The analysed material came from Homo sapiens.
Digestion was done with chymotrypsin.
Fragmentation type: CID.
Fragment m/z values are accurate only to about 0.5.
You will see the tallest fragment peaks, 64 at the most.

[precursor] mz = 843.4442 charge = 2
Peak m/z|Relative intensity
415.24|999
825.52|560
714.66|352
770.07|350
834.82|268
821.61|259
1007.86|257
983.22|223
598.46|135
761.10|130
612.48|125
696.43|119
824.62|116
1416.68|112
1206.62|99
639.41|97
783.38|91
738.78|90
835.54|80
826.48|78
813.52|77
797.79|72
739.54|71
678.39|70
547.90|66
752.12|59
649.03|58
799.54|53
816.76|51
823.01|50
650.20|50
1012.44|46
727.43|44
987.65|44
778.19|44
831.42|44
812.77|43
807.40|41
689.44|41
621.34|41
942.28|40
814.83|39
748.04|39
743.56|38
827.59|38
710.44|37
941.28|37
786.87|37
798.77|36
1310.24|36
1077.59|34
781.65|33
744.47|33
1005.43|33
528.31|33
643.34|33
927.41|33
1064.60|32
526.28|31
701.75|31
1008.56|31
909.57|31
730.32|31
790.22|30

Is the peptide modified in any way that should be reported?
Yes, it has carbamidomethylation on C6.

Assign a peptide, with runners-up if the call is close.
* RLPVTC(cam)NPREPVTF, 0.99

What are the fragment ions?
b10 2+ = 612.48, b6-NH3 = 710.44, b6 = 727.43, y6-H2O = 730.32, b13 2+ = 761.10, b9-NH3 = 1077.59, b10-NH3 = 1206.62, y12 = 1416.68

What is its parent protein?
FRAS1-related extracellular matrix protein 2 (FREM2, Q5SZK8), residues 2827 to 2840.